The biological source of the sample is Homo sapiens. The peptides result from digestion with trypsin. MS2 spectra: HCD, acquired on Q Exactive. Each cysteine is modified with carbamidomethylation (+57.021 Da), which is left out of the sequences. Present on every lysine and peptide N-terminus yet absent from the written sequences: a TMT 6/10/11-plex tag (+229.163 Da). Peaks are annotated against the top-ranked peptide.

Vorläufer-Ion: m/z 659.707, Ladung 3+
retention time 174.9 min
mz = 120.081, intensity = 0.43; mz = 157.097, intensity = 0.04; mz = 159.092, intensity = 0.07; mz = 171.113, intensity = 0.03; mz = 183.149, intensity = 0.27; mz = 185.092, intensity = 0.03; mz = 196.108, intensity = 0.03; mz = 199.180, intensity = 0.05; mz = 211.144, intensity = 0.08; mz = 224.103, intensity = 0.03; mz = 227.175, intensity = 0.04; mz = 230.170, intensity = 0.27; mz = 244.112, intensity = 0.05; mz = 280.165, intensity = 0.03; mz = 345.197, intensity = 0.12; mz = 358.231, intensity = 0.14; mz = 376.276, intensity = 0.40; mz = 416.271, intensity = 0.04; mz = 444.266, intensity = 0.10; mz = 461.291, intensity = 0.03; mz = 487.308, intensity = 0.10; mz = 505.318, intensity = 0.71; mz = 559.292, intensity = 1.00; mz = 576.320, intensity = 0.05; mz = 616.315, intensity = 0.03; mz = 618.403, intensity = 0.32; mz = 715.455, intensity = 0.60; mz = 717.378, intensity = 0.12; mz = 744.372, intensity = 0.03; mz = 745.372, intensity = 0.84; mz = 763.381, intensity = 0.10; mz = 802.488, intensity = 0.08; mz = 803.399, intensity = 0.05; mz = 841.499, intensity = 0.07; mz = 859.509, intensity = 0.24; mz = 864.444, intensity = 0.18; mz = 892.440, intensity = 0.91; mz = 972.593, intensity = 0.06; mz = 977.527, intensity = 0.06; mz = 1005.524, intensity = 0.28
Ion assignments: 376.276 [y1+ +K]; 505.318 [y2+ +E]; 618.403 [y3+ +I]; 715.455 [y4+ +P]; 358.231 [y4++]; 802.488 [y5+ +S]; 859.509 [y6+ +G]; 972.593 [y7+ +L]; 345.197 [b1+ +D]; 444.266 [b2+ +V]; 559.292 [b3+ +D]; 745.372 [b4+ +W]; 892.440 [b5+ +F]; 1005.524 [b6+ +L]; 487.308 [y2-H2O+]; 841.499 [y6-H2O+]; 416.271 [a2+]; 717.378 [a4+]; 864.444 [a5+]; 977.527 [a6+]; 157.097 [int(SP-CO)]; 171.113 [int(LG)]; 183.149 [int(PI-CO)]; 185.092 [int(SP)]; 199.180 [int(LL-CO)]; 211.144 [int(PI)]; 227.175 [int(LL)]; 120.081 [imm. F]; 159.092 [imm. W]; 230.170 [whole tag]
Interpretation: DVDWFLLGSPIEK
Confidence: 0.99
Matched intensity: 95%
Bond coverage: 12 of 12
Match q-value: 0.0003
Protein match: Gastrokine-2 (GKN2, Q86XP6)
Residues: 129-141